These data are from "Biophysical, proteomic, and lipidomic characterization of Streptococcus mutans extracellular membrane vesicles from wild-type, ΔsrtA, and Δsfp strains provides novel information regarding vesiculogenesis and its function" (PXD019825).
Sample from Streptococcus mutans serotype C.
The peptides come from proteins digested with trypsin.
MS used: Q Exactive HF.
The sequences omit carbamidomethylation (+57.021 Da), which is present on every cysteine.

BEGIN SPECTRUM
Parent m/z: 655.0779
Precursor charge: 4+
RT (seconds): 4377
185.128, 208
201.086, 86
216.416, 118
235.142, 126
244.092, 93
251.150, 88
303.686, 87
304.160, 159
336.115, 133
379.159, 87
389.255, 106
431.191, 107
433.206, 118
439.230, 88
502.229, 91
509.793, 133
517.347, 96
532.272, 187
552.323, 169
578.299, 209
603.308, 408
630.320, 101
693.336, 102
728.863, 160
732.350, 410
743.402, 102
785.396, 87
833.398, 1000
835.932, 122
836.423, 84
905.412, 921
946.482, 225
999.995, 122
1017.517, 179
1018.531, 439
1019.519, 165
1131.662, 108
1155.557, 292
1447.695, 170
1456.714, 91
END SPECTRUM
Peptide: LAGDYVAEQTITTVHLPDDSMKGR (confidence 0.90)
Chemical formula: C112H181N31O39S
Calculated monoisotopic mass: 2616.2854 Da
Intensity explained: 35%
Backbone bonds with an ion: 9 of 23
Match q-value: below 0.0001
Source protein: Ribonuclease Y (rny, Q8DVK7)
Measured neutral mass: 2616.282 Da
Residues the ladder does not order: L1-A2, G3-V6, A7-Q9, T12-V14, H15-L16, P17-D18, S20-R24
Assigned peaks: b2 185.128; int AGD 244.092; int GDY 336.115; int TTVH 439.230; b5-18 502.229; y5 578.299; y6 693.336; y13^2+ 728.863; y14^2+ 785.396; y15^2+ 835.932; y8 905.412; y18^2+ 999.995; y10 1155.557; y13 1456.714
Probable second peptide in the scan: KFLKPGFEAITEAVEER/3 at m/z 655.36, with y2 304.160; b3 389.255; y3 433.206; b4 517.347; y4 532.272; y5 603.308; y6 732.350; y7 833.398; y8 946.482; y9 1017.517; y13 1447.695